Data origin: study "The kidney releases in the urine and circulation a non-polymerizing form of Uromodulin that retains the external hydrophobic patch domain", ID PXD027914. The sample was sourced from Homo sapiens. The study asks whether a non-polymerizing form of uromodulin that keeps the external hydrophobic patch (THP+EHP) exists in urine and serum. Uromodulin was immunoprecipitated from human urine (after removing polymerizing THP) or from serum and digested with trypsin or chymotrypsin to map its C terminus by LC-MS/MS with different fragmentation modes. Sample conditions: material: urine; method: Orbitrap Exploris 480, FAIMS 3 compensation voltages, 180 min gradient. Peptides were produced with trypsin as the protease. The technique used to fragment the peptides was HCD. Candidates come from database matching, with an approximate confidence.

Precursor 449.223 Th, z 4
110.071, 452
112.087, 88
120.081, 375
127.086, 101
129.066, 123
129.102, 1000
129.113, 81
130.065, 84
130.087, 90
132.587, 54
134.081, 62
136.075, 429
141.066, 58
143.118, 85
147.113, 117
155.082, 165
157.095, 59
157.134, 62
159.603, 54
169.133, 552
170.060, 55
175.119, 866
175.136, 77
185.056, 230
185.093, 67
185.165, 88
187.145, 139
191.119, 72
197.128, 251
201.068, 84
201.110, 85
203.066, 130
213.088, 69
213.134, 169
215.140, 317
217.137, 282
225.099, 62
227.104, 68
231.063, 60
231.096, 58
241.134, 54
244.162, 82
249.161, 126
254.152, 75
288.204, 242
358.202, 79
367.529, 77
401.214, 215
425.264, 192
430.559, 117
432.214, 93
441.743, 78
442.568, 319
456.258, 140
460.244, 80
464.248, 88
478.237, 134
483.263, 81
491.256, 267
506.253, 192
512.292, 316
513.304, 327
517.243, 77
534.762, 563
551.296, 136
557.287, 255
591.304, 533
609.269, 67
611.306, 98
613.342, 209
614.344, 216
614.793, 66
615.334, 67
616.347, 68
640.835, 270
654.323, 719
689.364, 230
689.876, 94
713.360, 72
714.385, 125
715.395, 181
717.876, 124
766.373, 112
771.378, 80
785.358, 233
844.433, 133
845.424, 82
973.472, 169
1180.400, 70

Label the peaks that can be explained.
175.12: y1
534.76: y9^2+
591.30: y10^2+
110.07: imm(H)
640.84: y11^2+
689.36: y12^2+
506.25: y8^2+
717.88: y13^2+
766.37: y14-NH3^2+
130.09: y3^3+
112.09: imm(R-NH3)
244.16: y4^2+
129.11: imm(R)
616.35: y5

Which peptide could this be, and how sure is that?
MNNGPVLGHEEEVGRR
Chance of being right: 99%

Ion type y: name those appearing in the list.
y1, y3, y4, y5, y8, y9, y10, y11, y12 and y13.